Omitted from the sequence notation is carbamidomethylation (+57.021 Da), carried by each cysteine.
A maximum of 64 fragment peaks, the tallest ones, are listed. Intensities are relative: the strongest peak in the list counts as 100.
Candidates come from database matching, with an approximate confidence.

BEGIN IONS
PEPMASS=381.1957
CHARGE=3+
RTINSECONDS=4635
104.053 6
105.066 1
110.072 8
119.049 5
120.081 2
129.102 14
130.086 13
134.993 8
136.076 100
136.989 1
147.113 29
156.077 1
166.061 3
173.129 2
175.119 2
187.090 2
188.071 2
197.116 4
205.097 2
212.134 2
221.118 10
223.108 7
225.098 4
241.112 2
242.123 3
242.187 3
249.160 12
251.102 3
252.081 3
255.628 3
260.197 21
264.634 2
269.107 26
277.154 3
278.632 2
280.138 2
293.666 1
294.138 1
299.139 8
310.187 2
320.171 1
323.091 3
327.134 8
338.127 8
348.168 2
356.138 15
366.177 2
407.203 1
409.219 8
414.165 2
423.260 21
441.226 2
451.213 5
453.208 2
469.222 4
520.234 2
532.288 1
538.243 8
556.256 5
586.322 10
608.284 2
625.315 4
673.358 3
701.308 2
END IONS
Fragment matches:
m/z 147.113: y1 +K
m/z 260.197: y2 +L
m/z 423.260: y3 +Y
m/z 212.134: y3 2+
m/z 586.322: y4 +Y
m/z 293.666: y4 2+
m/z 673.358: y5 +S
m/z 269.107: b2 +MH
m/z 356.138: b3 +S
m/z 469.222: b4 +L
m/z 556.256: b5 +S
m/z 278.632: b5 2+
m/z 129.102: y1-H2O
m/z 130.086: y1-NH3
m/z 242.187: y2-H2O
m/z 338.127: b3-H2O
m/z 451.213: b4-H2O
m/z 538.243: b5-H2O
m/z 701.308: b6-H2O
m/z 241.112: a2
m/z 441.226: a4
m/z 223.108: SY-CO internal
m/z 225.098: HS internal
m/z 249.160: YL-CO internal
m/z 251.102: SY internal
m/z 277.154: YL internal
m/z 299.139: YY-CO internal
m/z 327.134: YY internal
m/z 414.165: SYY internal
m/z 104.053: imm. M
m/z 110.072: imm. H
m/z 136.076: imm. Y
Sequence: MHSLSYYLK [confident]
PTMs: none | Chemical formula: C53H80N12O14S | Theoretical neutral mass: 1140.5638 Da | Intensity explained: 80% | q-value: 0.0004 | Species: Mus musculus | Measured neutral mass: 1140.565 Da | Order not shown by the fragments: M1-H2

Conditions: The specimen is from Mus musculus. Experimental condition: material: cerebrospinal fluid; time: adult. The proteins were cleaved with trypsin. Setup: Q Exactive, HCD.